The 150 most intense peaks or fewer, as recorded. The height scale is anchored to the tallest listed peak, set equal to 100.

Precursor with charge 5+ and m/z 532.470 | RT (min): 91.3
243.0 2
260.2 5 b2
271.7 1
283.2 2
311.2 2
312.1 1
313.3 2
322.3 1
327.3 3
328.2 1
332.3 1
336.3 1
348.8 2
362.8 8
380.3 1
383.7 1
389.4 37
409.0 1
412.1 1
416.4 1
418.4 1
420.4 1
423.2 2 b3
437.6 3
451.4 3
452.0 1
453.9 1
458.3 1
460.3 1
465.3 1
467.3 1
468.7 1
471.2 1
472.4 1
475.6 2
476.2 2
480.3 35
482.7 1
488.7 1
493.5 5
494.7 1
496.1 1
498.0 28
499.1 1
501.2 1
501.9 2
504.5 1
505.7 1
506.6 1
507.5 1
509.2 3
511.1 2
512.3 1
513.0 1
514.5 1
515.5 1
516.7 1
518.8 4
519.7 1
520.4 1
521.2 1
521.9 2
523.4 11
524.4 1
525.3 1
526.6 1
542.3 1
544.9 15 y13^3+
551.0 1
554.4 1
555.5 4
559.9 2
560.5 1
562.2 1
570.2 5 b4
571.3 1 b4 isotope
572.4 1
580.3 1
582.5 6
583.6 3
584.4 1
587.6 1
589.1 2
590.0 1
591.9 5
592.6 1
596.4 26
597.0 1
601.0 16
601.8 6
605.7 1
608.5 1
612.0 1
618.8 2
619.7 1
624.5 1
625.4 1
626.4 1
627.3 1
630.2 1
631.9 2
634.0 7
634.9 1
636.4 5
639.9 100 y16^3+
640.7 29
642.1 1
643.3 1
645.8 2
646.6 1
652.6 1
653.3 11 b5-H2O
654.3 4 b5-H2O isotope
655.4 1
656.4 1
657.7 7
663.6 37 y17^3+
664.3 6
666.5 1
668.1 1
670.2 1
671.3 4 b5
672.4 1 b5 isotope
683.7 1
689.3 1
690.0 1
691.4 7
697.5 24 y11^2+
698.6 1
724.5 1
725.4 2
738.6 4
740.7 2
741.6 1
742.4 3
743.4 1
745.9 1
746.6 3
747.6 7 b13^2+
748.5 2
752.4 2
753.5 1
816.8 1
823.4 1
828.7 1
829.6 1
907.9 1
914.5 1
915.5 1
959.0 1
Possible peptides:
  VC[Carbamidomethyl]YFTAN[Deamidated]GITHIDYKDTELLKR - likely
Neutral mass: 2657.314 Da

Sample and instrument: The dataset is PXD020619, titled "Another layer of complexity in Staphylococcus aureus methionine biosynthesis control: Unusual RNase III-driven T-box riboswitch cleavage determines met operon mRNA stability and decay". Biological source: Staphylococcus aureus subsp. aureus str. Newman. Conditions of this sample: strain: Newman; material: cells; medium: chemically defined medium without methionine; treatment: methionine addition after methionine deprivation; dose: 10 mM methionine; time: 60 min after methionine addition; method: Orbitrap Elite, label-free. Digestion of the proteins employed trypsin. Fragmentation was done with CID. The fragment scans are low resolution (about ±0.5 m/z).